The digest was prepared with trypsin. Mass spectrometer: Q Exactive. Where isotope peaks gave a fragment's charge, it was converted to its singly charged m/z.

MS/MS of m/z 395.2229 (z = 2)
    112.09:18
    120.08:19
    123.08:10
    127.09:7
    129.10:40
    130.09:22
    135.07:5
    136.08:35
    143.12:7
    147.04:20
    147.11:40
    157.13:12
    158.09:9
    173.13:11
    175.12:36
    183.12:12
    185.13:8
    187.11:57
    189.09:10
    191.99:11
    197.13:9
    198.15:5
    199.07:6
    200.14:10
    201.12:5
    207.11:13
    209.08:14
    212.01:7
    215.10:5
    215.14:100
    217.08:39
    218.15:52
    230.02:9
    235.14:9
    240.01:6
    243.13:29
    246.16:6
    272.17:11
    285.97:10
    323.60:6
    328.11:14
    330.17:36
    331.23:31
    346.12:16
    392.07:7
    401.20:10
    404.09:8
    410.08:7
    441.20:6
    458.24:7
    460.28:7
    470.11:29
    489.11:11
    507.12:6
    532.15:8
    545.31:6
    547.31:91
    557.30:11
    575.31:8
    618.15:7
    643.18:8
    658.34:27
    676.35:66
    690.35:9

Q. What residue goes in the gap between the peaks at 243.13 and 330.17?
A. Between the peaks lies a gap of 87.04, matching serine (S), for which the residue mass is 87.03.

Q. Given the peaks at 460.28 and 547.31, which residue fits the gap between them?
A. The gap amounts to 87.03; the matching residue is serine (S) at residue mass 87.03.

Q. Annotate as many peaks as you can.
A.
a2: 215.14
y5: 547.31
y6: 676.35
y2: 218.15
y1: 147.11
y1-H2O: 129.10
internal-ES: 217.08
b3: 330.17
y3: 331.23
b2: 243.13
y6-H2O: 658.34
y1-NH3: 130.09
internal-ESE: 346.12
internal-ESE-H2O: 328.11
internal-LA-CO: 157.13
y2-H2O: 200.14
internal-SELA: 401.20
internal-ES-CO: 189.09
internal-LA: 185.13
y4: 460.28
internal-ES-H2O: 199.07
b4-H2O: 441.20
y2-NH3: 201.12

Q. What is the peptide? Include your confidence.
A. LESELAK
How sure: 99%
Lower-ranked matches: -

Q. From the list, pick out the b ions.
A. b2 and b3.

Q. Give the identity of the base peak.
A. The ion a2 gives the peak at m/z 215.14; it corresponds to the first 2 residues (LE), charge 1+, minus CO.

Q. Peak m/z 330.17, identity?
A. What appears at m/z 330.17 is b3, namely the first 3 residues (LES), charge 1+.

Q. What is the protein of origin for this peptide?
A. Glutamate-ammonia ligase, glutamine synthetase type III (Synpcc7942_0169, Q31RW8), residues 507 to 513; number of other genes with the same peptide: 1.